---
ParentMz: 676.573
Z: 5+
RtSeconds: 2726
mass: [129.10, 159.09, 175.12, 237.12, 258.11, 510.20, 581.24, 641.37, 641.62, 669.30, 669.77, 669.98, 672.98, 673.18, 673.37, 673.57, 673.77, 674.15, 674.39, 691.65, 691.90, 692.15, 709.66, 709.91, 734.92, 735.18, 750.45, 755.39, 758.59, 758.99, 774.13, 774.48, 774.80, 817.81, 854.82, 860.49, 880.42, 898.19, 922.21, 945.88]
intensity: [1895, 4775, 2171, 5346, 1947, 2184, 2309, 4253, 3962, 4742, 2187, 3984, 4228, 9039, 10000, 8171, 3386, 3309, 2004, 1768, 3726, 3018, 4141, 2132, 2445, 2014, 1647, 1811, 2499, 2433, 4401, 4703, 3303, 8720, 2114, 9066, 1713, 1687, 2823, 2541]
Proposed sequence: QEWTAAIQMAIRLQAEGKTSLHKDLKQKR - strong
Formula: C147H248N46O43S
Calculated monoisotopic mass: 3377.8354 Da
Share of listed intensity explained: 26%
Protein match: Differentially expressed in FDCP 6 homolog (DEF6, Q9H4E7)
Residues: 301-329
Observed mass: 3377.829 Da
Order not fixed by the main ion series: Q1-E2, W3-A6, I11-K28
Marked peaks: 860.49 [y22+++] | 817.81 [y21+++] | 159.09 [imm(W)] | 669.30 [b6-H2O] | 774.13 [y20+++] | 175.12 [y1] | 258.11 [b2] | 898.19 [y23+++] | 750.45 [y19+++]

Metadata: Species: Homo sapiens. Digestion: trypsin. The experiment used HCD for fragmentation.